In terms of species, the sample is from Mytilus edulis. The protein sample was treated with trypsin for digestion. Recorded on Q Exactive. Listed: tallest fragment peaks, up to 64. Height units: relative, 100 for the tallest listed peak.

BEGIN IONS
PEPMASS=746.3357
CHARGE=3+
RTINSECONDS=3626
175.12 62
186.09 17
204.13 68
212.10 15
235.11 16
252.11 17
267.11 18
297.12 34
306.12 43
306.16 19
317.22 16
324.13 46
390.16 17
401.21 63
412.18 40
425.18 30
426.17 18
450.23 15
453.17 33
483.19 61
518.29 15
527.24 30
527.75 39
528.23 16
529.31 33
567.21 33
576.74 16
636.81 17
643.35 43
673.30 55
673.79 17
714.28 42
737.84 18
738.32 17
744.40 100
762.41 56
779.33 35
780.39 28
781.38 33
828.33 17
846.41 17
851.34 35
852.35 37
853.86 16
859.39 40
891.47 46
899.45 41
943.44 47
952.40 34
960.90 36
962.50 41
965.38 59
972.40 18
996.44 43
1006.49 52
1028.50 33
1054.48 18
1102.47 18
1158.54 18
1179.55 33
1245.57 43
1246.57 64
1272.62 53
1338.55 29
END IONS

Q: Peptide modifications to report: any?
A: No, none.

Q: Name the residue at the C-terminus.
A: The residue is lysine (K).

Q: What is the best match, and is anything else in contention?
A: GEHENFHNPFEHTETNIGK (0.99)

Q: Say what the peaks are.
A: y2 (204.13), b8^2 (483.19), b8 (965.38), y7 (762.41), y11 (1272.62), b3 (324.13), y6-18 (643.35), b3-18 (306.12), b6 (714.28), y8 (899.45), b7+i (852.35), b16^2 (960.90), b7 (851.34), y9 (1028.50), b5 (567.21), b4 (453.17), a4 (425.18), b11 (1338.55), b7^2 (426.17), y10-17 (1158.54), internal EH (267.11), y11^2 (636.81), internal HN (252.11), y3 (317.22), internal NP (212.10), y8^2 (450.23)

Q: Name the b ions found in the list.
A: b3, b4, b5, b6, b7, b8, b11 and b16.